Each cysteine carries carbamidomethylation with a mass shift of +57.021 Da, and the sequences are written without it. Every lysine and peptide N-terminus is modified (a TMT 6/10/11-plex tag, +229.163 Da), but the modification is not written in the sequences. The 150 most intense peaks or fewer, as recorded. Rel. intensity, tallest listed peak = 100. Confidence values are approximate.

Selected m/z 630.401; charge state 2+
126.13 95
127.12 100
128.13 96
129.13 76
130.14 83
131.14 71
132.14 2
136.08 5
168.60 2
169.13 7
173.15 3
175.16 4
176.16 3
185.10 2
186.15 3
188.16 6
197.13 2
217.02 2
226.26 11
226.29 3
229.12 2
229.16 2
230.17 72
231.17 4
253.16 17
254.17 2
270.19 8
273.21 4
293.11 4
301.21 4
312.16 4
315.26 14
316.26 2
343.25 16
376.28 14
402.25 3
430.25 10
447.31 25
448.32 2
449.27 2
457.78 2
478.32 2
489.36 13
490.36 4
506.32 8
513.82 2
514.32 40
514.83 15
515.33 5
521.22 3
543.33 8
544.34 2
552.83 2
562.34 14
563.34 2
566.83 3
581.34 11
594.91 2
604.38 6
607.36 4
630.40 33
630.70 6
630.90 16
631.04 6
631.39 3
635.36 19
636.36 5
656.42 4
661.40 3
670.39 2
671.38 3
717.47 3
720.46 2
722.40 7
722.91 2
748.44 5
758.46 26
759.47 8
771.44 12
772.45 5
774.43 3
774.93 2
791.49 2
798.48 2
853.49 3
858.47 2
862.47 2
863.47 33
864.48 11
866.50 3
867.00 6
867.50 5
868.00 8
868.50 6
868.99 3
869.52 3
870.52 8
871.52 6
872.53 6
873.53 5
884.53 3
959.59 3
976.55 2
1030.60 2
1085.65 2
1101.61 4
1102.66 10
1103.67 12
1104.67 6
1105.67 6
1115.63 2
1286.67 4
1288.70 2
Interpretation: AELLDLK
Estimated confidence: probable
Other candidates: -
PTMs: only the fixed ones; Monoisotopic mass: 1258.7902 Da; Backbone bonds with an ion: 6 of 6; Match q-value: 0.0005; Protein: Myogenesis-regulating glycosidase (MYORG, Q6NSJ0); Position in protein: 90-96; Taxon: Homo sapiens; Precursor neutral mass: 1258.787 Da
What each peak is: 126.13 reporter ion, 127.12 reporter ion, 128.13 reporter ion, 129.13 reporter ion, 130.14 reporter ion, 131.14 reporter ion, 132.14 reporter ion isotope, 230.17 cleaved tag, 231.17 cleaved tag isotope, 273.21 a1, 301.21 b1, 376.28 y1, 402.25 a2, 430.25 b2, 489.36 y2, 490.36 y2 isotope, 543.33 b3, 544.34 b3 isotope, 604.38 y3, 630.40 parent++, 630.90 parent++ isotope, 656.42 b4, 717.47 y4, 771.44 b5, 884.53 b6, 959.59 y6

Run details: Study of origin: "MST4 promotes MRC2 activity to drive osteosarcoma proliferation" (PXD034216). The origin of the sample is Homo sapiens. Sample details: strain: SaOS-2; material: osteosarcoma cells; tmt mix: MST4 overexpression and empty vector control, three replicates each. Digestion was done with trypsin. Instrument = Orbitrap Fusion; fragmentation = HCD.